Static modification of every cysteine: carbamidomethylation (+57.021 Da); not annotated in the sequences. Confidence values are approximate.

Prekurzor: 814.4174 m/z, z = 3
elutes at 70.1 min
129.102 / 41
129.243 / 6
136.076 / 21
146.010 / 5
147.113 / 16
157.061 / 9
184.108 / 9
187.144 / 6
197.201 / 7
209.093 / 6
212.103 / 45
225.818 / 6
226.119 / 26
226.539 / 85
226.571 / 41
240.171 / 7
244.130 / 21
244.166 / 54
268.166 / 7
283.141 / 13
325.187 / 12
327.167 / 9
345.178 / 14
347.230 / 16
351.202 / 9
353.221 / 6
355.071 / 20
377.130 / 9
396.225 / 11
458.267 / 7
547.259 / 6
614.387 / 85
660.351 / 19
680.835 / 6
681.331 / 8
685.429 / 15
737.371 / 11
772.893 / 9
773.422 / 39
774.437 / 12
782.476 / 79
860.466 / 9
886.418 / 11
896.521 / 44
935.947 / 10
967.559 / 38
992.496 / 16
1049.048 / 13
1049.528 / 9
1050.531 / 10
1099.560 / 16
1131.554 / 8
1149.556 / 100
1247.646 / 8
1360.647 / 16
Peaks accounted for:
147.113 y1
244.166 y2
886.418 y14++
935.947 y15++
992.496 y16++
1049.048 y17++
244.130 b2
345.178 b3
458.267 b4
1099.560 b18++
129.102 y1-H2O
226.119 b2-H2O
327.167 b3-H2O
136.076 Imm-Y
Putative peptide: DKTIIVWTLTRDEDQYGYPK (prob. 90%)
Mods: none
Elemental formula: C111H169N27O35
Monoisotopic mass: 2440.2274 Da
Precursor mass error: +1.2 ppm
Backbone bonds with an ion: 7 of 19
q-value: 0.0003
From protein: Uncharacterized protein (FOMPIDRAFT_1045684, S8FV45)
Location: 36-55
Neutral mass: 2440.230 Da
Residues whose order the peaks leave open: D1-K2, W7-Y18
Another precursor seems to contribute: GDRFALISSSDPNLANPAPGITVK (3+), giving y3 347.230, y6 614.387, b6 660.351, y7 685.429, y8 782.476, b8 860.466, y9 896.521, y10 967.559, b11 1149.556, b13 1360.647

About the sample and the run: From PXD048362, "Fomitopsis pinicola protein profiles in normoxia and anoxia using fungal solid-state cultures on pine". Biological source: Fomitopsis pinicola. The proteins underwent trypsin digestion. Instrument for these spectra: Orbitrap Exploris 480.